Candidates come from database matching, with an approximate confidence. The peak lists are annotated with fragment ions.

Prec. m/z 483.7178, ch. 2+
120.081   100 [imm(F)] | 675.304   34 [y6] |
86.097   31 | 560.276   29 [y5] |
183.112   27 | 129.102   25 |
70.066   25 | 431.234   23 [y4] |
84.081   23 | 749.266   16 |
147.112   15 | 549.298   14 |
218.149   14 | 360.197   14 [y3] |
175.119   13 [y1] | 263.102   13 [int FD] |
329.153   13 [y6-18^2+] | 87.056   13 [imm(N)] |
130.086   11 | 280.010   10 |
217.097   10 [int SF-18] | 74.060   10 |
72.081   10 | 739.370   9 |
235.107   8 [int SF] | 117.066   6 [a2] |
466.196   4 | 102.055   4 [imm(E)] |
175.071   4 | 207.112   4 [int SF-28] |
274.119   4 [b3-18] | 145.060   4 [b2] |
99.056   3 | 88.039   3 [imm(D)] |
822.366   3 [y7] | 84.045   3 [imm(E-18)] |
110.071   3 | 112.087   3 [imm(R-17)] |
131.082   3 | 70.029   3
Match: GSFDEAANR
Reliability: 99%
Also possible: n/a
Modified residues: none; Monoisotopic mass: 965.4203 Da; Mass error: +0.8 ppm; Bonds covered: 6 of 8; Source protein: ADP-ribosylation factor GTPase-activating protein GLO3 (GLO3, P38682); Neutral mass: 965.421 Da

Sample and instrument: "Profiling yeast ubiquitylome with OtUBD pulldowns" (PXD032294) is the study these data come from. The origin of the sample is Saccharomyces cerevisiae. Proteins were cut into peptides with trypsin. For these measurements the instrument was Q Exactive.